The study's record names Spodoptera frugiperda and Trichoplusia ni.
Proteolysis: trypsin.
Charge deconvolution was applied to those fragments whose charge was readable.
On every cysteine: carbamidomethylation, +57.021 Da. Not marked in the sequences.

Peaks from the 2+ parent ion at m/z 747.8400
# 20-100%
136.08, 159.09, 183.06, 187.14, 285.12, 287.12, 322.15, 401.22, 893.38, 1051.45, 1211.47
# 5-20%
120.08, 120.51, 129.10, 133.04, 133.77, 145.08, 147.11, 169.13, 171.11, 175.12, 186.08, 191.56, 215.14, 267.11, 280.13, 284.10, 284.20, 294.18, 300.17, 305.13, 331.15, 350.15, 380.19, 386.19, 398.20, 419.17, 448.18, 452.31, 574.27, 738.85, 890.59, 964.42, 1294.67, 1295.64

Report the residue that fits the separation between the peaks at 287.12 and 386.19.
The match is valine (V): gap 99.07, residue mass 99.07.

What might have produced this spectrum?
1) IGLCSASDAAYVHM (99%)

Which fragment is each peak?
287.12 [y2]; 1051.45 [y10]; 893.38 [y8]; 136.08 [imm(Y)]; 1211.47 [y11]; 386.19 [y3]; 964.42 [y9]; 133.04 [imm(C(cam))]; 284.20 [b3]; 171.11 [b2]

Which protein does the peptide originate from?
Pulmonary surfactant-associated protein B (LOC113497828, A0A7E5VYH6, Trichoplusia ni), residues 961 to 974.

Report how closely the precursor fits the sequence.
The mass error is +0.8 ppm, as the calculated m/z is 747.8394.

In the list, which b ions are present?
b2 and b3.